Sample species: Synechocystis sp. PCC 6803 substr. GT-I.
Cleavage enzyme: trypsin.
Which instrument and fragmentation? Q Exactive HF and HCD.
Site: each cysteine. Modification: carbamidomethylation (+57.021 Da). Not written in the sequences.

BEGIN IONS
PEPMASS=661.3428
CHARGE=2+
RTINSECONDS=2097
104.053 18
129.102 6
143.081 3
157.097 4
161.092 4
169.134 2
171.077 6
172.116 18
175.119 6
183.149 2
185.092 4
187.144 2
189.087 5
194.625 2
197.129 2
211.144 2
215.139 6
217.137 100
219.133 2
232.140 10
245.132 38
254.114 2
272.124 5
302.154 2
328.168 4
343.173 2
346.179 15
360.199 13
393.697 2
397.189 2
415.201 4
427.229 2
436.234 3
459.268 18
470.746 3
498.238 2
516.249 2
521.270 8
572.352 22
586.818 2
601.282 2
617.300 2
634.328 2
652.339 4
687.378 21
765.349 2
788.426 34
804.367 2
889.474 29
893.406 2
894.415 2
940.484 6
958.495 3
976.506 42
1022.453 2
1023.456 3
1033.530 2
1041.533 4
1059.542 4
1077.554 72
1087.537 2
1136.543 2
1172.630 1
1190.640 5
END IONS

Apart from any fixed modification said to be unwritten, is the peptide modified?
No modification to report.

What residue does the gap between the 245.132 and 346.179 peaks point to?
A difference of 101.047 is observed; it matches threonine (T), residue mass 101.048.

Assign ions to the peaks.
175.12 [y1 +R] | 232.14 [y2 +G] | 360.20 [y3 +Q] | 459.27 [y4 +V] | 572.35 [y5 +I] | 687.38 [y6 +D] | 788.43 [y7 +T] | 889.47 [y8 +T] | 976.51 [y9 +S] | 1077.55 [y10 +T] | 1190.64 [y11 +L] | 245.13 [b2 +ML] | 346.18 [b3 +T] | 343.17 [y3-NH3] | 436.23 [y8-H2O++] | 958.50 [y9-H2O] | 1059.54 [y10-H2O] | 1172.63 [y11-H2O] | 586.82 [y11-H2O++] | 328.17 [b3-H2O] | 415.20 [b4-H2O] | 516.25 [b5-H2O] | 617.30 [b6-H2O] | 217.14 [a2] | 652.34 [prec-H2O++] | 161.09 [int TS-CO] | 171.08 [int TS-H2O] | 187.14 [int LT-CO] | 189.09 [int TS] | 197.13 [int LT-H2O] | 215.14 [int LT] | 104.05 [imm M]

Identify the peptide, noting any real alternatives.
#1 MLTSTTDIVQGR	very strong, 99%

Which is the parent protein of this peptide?
UPF0145 protein sll118 (sll1118, P73346), residues 1 to 12.

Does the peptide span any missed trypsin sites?
No, none.

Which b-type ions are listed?
b2 and b3.